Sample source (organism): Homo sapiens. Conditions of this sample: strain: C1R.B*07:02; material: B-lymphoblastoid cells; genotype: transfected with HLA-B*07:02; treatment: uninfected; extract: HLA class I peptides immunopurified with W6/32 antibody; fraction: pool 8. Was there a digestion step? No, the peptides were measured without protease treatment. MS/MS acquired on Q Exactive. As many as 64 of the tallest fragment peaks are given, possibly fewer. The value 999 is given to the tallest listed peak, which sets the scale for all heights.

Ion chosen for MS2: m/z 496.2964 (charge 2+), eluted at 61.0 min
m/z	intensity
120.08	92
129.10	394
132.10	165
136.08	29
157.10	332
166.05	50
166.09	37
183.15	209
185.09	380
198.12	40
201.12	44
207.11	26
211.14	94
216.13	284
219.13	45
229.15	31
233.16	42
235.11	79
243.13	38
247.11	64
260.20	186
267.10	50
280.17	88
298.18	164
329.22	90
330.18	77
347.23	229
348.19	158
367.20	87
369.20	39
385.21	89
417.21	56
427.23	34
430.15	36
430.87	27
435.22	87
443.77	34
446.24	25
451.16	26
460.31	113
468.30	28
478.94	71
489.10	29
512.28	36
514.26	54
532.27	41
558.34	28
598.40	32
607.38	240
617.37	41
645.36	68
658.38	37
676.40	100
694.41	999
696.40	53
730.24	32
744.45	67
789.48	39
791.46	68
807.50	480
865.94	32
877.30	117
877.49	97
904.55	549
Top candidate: SPISFLSKL
Reliability: 99%
Modified residues: none
Formula: C47H78N10O13
Bonds covered: 8 of 8
From protein: [F-actin]-monooxygenase MICAL3 (MICAL3, Q7RTP6)
Protein's organism: Homo sapiens
Neutral mass: 990.578 Da
Order not shown by the fragments: none
Matched peaks:
132.10: y1
260.20: y2
347.23: y3
460.31: y4
607.38: y5
694.41: y6
807.50: y7
904.55: y8
185.09: b2
298.18: b3
385.21: b4
532.27: b5
645.36: b6
329.22: y3-H2O
676.40: y6-H2O
789.48: y7-H2O
443.77: y8-H2O(2+)
280.17: b3-H2O
367.20: b4-H2O
514.26: b5-H2O
157.10: a2
183.15: int(PI-CO)
198.12: int(SK-H2O)
201.12: int(IS)
207.11: int(SF-CO)
211.14: int(PI)
216.13: int(SK)
235.11: int(SF)
330.18: int(ISF-H2O)
348.19: int(ISF)
435.22: int(SFLS)
120.08: Imm-F